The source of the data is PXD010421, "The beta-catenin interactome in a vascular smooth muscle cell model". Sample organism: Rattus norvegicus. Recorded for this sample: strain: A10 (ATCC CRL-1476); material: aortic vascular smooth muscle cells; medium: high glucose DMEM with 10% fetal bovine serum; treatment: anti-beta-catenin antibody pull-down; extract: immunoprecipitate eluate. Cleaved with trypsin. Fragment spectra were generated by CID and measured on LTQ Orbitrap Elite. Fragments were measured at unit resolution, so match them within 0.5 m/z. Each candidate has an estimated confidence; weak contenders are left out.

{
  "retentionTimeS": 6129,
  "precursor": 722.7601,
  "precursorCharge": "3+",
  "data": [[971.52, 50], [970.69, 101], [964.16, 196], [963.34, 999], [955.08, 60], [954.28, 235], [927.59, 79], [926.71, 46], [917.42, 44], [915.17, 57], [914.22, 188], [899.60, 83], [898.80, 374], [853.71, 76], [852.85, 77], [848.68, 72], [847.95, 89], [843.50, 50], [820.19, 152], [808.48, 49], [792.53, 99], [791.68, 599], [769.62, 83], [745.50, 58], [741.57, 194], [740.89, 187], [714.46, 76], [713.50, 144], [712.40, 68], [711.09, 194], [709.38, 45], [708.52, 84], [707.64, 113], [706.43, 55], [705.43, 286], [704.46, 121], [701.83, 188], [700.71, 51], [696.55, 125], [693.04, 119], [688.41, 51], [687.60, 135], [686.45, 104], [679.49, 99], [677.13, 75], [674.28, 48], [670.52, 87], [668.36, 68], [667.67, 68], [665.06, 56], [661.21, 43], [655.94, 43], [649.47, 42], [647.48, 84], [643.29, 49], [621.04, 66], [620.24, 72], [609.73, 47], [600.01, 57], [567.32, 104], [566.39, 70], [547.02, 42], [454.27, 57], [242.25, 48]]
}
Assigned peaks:
mz,ion
711.09,y7+
620.24,y11++
712.40,y13++ +AL
740.89,y14++ +G
791.68,y15++ +T
847.95,y16++ +L
898.80,y17++ +T
963.34,y18++ +E
679.49,b12++
Possible sequences: {"(cam)-ALETLTGALFQRPPLIAAVK": 0.55, "none of these": 0.45}